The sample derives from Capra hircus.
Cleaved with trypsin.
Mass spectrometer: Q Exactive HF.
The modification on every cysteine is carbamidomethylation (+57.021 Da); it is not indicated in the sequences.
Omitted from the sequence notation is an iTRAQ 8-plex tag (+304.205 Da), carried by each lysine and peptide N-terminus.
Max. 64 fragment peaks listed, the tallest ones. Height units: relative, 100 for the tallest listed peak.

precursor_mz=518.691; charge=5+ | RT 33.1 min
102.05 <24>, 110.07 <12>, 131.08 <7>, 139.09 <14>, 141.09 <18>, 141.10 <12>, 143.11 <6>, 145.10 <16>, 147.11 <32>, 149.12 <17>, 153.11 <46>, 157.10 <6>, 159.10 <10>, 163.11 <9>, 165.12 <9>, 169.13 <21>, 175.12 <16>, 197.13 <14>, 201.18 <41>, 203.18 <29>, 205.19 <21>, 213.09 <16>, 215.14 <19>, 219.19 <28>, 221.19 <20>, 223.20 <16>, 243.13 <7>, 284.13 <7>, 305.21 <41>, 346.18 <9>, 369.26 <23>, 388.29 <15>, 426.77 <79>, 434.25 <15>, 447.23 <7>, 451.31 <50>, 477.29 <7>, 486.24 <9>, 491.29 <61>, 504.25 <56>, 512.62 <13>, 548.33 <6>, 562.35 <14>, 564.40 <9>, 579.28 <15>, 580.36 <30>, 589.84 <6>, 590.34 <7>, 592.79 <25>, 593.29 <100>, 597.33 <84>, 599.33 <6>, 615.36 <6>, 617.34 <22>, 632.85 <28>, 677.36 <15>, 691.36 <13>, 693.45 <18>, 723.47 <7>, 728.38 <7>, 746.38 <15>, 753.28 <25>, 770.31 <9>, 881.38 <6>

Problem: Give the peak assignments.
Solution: b5++ 597.33, b2++ 426.77, b3++ 491.29, y5 504.25, b6++ 632.85, immonium E 102.05, b1++ 369.26, y6 617.34, y1 175.12, y7 746.38, y3 346.18, y5-H2O 486.24, y4 447.23, y8++ isotope 590.34, y7-H2O 728.38, y8++ 589.84, b8+++ 615.36, y6-H2O 599.33

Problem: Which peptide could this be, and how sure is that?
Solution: KDEPDAFKELGTGNR
Confidence in the match: very high